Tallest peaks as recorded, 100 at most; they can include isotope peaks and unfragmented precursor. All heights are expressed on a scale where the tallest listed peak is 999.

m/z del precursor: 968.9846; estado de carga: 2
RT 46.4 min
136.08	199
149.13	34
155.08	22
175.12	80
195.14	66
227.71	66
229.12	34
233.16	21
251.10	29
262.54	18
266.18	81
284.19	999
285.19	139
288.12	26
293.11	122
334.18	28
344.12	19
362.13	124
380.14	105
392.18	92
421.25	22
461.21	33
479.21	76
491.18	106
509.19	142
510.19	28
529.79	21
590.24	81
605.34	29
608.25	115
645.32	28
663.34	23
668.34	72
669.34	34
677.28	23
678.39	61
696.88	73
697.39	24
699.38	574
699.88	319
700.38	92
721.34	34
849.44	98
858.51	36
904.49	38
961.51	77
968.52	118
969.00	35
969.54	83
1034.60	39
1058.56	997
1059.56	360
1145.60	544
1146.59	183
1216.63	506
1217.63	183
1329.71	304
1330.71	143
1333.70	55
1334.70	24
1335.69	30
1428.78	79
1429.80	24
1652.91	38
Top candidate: ESYEVIASPGPEGVTFVR
Chance of being right: 0.99
Precursor mass error: -1.6 ppm; Intensity explained: 59%; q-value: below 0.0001; Protein: Uncharacterized protein (MXAN_7004, Q1CWV6); Position in protein: 97-114; Species: Myxococcus xanthus
Labelled peaks: 1058.56 = y10, 1145.60 = y11, 1216.63 = y12, 1059.56 = y10 13C, 1329.71 = y13, 136.08 = Y immonium, 1146.59 = y11 13C, 1217.63 = y12 13C, 1330.71 = y13 13C, 509.19 = b4, 362.13 = b3-H2O, 293.11 = internal-YE, 608.25 = b5, 491.18 = b4-H2O, 380.14 = b3, 392.18 = internal-YEV, 590.24 = b5-H2O, 175.12 = y1, 1428.78 = y14, 961.51 = y9, 479.21 = internal-SYEV, 678.39 = y6, 904.49 = y8, 721.34 = b6, 229.12 = internal-EV, 251.10 = internal-SY, 510.19 = b4 13C, 421.25 = y3, 155.08 = internal-PG, 529.79 = y10(2+)

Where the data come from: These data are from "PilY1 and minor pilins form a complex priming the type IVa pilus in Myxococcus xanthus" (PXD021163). Taxonomy: Myxococcus xanthus DK 1622. Experimental condition: strain: DK1622 derivative. Proteins were proteolysed with trypsin. Spectra from Q Exactive.